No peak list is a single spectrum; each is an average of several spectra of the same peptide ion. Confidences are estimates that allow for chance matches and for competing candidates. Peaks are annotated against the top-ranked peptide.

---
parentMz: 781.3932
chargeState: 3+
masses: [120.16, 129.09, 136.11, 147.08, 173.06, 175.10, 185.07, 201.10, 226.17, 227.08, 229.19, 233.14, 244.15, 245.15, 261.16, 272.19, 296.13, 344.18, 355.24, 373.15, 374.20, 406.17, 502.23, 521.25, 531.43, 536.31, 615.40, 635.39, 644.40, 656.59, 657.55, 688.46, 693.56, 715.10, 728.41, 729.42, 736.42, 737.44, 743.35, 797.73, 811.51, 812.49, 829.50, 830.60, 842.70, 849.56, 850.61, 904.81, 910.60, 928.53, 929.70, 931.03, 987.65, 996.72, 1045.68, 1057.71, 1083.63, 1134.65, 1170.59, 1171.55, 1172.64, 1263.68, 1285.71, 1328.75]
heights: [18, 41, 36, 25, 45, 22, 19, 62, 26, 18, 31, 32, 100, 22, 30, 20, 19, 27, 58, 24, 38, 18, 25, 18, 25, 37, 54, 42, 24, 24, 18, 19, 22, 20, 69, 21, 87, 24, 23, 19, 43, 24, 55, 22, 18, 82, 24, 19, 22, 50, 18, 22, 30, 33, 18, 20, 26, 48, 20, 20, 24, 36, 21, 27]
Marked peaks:
* 147.08 = y1
* 244.15 = y2
* 373.15 = y3
* 536.31 = y4
* 635.39 = y5
* 736.42 = y6
* 849.56 = y7
* 996.72 = y8
* 1083.63 = y9
* 1170.59 = y10
* 1285.71 = y11
* 502.23 = b4
* 615.40 = b5
* 728.41 = b6
* 829.50 = b7
* 928.53 = b8
* 1057.71 = b9
* 1172.64 = b10
* 129.09 = y1-H2O
* 226.17 = y2-H2O
* 355.24 = y3-H2O
* 910.60 = b8-H2O
* 120.16 = F immonium
* 136.11 = Y immonium
* 729.42 = b6 isotope
* 737.44 = y6 isotope
* 830.60 = b7 isotope
* 850.61 = y7 isotope
* 929.70 = b8 isotope
Assignment: KEEDIITVEDSSFLTVYEPK (0.99)
Modifications: none | Matched intensity: 55% | Bond coverage: 16 of 19 | Order not shown by the fragments: K1-D4

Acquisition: Sampled organism(s): Zea mays. Fragmentation | HCD. The fragment scans are low resolution (about ±0.5 m/z).